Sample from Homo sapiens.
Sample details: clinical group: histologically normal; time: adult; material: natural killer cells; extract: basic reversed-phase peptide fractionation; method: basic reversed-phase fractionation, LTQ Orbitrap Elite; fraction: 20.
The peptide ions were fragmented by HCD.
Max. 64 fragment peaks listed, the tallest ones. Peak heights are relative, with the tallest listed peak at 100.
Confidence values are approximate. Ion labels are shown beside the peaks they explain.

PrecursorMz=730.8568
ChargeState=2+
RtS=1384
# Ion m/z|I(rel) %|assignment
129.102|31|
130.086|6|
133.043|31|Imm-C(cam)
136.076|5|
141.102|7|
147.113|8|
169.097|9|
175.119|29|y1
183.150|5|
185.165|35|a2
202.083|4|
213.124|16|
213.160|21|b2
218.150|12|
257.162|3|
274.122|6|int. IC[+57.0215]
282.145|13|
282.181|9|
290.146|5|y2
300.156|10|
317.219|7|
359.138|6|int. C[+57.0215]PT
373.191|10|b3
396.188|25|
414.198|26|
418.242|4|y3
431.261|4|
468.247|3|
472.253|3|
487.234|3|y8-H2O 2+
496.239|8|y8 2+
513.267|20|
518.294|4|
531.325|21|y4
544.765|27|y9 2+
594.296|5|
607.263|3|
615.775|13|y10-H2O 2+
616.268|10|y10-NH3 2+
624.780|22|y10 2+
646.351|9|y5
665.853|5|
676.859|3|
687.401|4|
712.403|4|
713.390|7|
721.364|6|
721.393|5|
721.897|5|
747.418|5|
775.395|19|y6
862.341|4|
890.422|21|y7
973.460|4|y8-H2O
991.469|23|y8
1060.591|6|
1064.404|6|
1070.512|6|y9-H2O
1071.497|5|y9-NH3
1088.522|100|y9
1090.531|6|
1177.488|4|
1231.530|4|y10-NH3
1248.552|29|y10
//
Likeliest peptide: VIC[+57.0215]PTDEDLKDR [99%]
Monoisotopic mass: 1459.6977 Da | Explained intensity: 60% | Source protein: Heterogeneous nuclear ribonucleoprotein U-like protein 1 (HNRNPUL1, Q9BUJ2) | Protein positions: 530-541 | Protein's organism: Homo sapiens | Residues the ladder does not order: V1-I2